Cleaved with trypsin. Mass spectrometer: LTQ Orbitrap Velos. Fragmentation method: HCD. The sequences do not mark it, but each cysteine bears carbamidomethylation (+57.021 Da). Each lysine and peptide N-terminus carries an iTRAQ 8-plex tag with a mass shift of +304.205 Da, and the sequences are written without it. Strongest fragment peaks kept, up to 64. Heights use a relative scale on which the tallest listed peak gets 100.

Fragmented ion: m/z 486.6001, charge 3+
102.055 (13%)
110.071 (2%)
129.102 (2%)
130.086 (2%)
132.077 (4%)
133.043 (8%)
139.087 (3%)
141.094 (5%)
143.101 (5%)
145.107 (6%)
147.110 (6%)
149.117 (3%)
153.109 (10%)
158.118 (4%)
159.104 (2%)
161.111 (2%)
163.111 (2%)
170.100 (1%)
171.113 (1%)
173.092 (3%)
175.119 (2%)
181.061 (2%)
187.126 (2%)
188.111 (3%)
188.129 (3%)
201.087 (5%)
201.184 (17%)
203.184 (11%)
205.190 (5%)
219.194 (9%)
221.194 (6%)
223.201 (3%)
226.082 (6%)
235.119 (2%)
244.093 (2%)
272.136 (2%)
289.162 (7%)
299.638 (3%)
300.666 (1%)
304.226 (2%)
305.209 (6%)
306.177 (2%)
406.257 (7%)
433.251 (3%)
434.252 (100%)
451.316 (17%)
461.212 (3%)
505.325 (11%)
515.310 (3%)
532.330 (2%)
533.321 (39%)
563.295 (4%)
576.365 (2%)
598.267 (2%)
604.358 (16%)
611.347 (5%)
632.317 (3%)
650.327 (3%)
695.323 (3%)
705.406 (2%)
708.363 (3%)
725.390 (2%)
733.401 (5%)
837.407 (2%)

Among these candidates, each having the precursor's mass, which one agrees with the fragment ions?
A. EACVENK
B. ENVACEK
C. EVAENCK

Best fit: C
Series b and y, matched ions: 2 for A, 2 for B and 8 for C.

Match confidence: very strong, 99%
Interpreted peaks: b1+ at 434.252, b2+ at 533.321, y1+ at 451.316, b3+ at 604.358, imm(E) at 102.055, a2+ at 505.325, imm(C(cam)) at 133.043, a1+ at 406.257, EN-H2O internal at 226.082, whole tag at 305.209, y2+ at 611.347, b4+ at 733.401, AE internal at 201.087, AE-CO internal at 173.092, b2-H2O+ at 515.310, y3-NH3+ at 708.363, a3+ at 576.365, y3+ at 725.390, y2++ at 306.177, a4+ at 705.406, y4-NH3+ at 837.407, EN internal at 244.093, VA internal at 171.113